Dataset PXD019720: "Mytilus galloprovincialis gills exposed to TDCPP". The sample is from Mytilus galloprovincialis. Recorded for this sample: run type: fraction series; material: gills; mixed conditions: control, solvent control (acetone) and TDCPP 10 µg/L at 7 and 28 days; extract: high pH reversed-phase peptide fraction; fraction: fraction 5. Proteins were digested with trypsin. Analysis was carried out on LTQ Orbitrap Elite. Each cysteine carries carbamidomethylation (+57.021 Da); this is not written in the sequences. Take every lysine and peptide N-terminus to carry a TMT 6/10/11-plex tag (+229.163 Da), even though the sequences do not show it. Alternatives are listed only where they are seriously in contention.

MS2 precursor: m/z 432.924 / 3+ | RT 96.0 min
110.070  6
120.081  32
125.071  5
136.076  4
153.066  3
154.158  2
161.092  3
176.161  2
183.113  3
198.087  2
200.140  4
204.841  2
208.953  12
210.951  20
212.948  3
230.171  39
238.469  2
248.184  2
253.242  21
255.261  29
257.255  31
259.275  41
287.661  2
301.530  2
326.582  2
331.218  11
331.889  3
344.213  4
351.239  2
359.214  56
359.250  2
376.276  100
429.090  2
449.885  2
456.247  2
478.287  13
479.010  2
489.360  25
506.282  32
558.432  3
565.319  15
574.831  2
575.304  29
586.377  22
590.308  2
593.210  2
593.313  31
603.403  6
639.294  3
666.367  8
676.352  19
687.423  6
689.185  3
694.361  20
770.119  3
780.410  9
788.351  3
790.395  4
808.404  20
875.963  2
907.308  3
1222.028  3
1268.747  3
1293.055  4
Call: EFSTNIK [confident, 99%]
Modifications: only the fixed ones
Elemental formula: C53[13C]8H99N11[15N]2O17
Matched intensity: 67%
Bond coverage: 6 of 6
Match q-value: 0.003
Order not shown by the fragments: none
Fragment ions: immonium F 120.081 | whole tag 230.171 | a1 331.218 | y4-NH3++ 344.213 | b1 359.214 | y1-NH3 359.250 | y1 376.276 | a2 478.287 | y2 489.360 | b2 506.282 | a3 565.319 | b3-H2O 575.304 | y3-NH3 586.377 | b3 593.313 | y3 603.403 | a4 666.367 | b4-H2O 676.352 | y4-NH3 687.423 | b4 694.361 | a5 780.410 | b5-H2O 790.395 | b5 808.404